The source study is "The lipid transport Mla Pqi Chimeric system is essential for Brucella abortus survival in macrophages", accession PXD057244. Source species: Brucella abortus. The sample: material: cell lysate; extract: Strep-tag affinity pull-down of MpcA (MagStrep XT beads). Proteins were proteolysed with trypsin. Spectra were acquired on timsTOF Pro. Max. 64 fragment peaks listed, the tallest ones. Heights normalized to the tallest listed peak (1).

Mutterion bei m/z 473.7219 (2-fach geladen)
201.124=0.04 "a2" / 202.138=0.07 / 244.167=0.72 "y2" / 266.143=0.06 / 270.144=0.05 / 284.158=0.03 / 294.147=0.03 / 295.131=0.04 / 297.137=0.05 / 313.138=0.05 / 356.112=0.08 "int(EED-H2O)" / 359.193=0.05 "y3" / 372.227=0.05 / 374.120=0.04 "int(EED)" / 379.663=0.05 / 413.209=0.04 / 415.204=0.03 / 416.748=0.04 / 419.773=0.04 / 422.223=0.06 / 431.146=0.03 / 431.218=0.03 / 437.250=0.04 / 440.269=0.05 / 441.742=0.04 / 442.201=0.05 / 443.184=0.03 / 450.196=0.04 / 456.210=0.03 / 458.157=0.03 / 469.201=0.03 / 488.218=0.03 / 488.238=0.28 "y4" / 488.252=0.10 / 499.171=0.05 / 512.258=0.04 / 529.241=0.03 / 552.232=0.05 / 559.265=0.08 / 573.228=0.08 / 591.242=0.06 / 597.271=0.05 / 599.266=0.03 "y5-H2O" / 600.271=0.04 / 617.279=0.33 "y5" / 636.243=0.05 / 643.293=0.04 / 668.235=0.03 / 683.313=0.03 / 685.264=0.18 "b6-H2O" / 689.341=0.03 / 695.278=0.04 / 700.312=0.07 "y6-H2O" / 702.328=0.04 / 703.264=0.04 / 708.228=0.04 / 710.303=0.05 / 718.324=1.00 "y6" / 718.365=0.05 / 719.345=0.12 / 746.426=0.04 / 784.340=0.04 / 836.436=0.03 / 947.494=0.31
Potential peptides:
* DLTEEDPK (confidence 0.99)
Error: +0.1 ppm | Intensity explained: 51% | Backbone bonds with an ion: 5 of 7 | From protein: Succinate--CoA ligase [ADP-forming] subunit beta (sucC, Q57AX2) | Protein positions: 244-251 | Taxon: Brucella abortus | Precursor neutral mass: 945.429 Da | Stretches of unproven order: D1-L2, P7-K8